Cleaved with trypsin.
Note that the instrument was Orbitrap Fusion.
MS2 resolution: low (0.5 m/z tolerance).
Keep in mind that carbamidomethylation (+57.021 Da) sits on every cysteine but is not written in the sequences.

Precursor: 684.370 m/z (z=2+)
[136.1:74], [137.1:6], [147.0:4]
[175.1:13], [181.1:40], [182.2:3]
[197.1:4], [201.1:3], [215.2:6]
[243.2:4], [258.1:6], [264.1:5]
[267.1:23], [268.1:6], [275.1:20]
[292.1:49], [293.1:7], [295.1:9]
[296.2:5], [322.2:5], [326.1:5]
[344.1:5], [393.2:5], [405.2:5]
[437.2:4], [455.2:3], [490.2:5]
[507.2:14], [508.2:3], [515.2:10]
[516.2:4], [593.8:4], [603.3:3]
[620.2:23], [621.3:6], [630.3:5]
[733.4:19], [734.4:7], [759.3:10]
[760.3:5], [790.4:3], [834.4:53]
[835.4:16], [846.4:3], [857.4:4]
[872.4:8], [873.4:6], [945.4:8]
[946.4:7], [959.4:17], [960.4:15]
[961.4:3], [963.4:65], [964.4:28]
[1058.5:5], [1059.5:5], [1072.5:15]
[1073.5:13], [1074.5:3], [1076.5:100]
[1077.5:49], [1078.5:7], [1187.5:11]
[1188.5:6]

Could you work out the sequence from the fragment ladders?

Precursor neutral mass is 1366.725 Da (m/z 684.370, charge state 2+).

y series | from C-terminus | start H2O + H+ (19.018):
y1 175.1: +156.1 = R
y2 322.2: +147.1 = F
y3 393.2: +71.0 = A
y4 507.2: +114.0 = N
y5 620.2: +113.0 = L/I
y6 733.4: +113.2 = L/I
y7 834.4: +101.0 = T
y8 963.4: +129.0 = E
y9 1076.5: +113.1 = L/I
Last y ion to MH+: 291.2 = a gap (could be C(+57.02) + M, or K/Q + Y, in either order)

b ladder, read from the N-terminal end, beginning with a proton (1.007):
b2 292.1: +291.1 = a gap (could be C(+57.02) + M, or K/Q + Y, in either order)
b3 405.2: +113.1 = L/I

Together the steps give [291.1 Da]LETLLNAFR, with each open stretch written as its mass. I and L are not distinguished.

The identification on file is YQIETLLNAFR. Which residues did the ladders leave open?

YQ accounts for the 291.1 gap (calc. 291.122).
Whole peptide: calculated 1366.725 Da, measured 1366.725.

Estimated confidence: 99%
Fragment annotation:
175.1 → y1+
264.1 → a2+
275.1 → b2-NH3+
292.1 → b2+
322.2 → y2+
393.2 → y3+
405.2 → b3+
490.2 → y4-NH3+
507.2 → y4+
508.2 → y4+ iso1
603.3 → y5-NH3+
620.2 → y5+
621.3 → y5+ iso1
733.4 → y6+
734.4 → y6+ iso1
834.4 → y7+
835.4 → y7+ iso1
945.4 → y8-H2O+
963.4 → y8+
964.4 → y8+ iso1
1058.5 → y9-H2O+
1076.5 → y9+
1077.5 → y9+ iso1
1187.5 → y10-NH3+
1188.5 → y10-NH3+ iso1